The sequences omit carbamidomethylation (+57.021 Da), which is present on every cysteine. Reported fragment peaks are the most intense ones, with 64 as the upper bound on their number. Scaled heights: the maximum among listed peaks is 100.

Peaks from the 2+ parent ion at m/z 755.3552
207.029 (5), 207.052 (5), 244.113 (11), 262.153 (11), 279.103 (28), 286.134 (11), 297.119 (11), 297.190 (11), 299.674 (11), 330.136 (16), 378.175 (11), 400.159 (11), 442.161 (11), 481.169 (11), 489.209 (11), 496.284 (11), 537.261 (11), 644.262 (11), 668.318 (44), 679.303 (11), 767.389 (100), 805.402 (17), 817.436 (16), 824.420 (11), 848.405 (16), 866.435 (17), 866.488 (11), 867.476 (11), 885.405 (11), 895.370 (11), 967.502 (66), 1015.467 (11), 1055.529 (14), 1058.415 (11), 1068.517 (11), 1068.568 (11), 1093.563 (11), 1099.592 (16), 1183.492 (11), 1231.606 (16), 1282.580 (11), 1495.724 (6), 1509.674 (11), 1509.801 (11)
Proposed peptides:
1) YDYTTVVMGASFR - 99%
Formula: C68H100N16O21S; Cleavages seen: 6 of 12; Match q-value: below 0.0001
What each peak is:
- y6, 668.318
- y7 +V, 767.389
- y9 +TV, 967.502
- y11 +YT, 1231.606
- b3 +YDY, 442.161
- b5 +TT, 644.262

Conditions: This one is from Oncorhynchus mykiss. Conditions of this sample: material: posterior intestinal mucosa; treatment: Yersinia ruckeri biotype 1 (CSF007-82) bath exposure; time: 3 days post exposure; extract: FASP tryptic digest. Digestion was done with trypsin. The peptides were measured on TripleTOF 5600.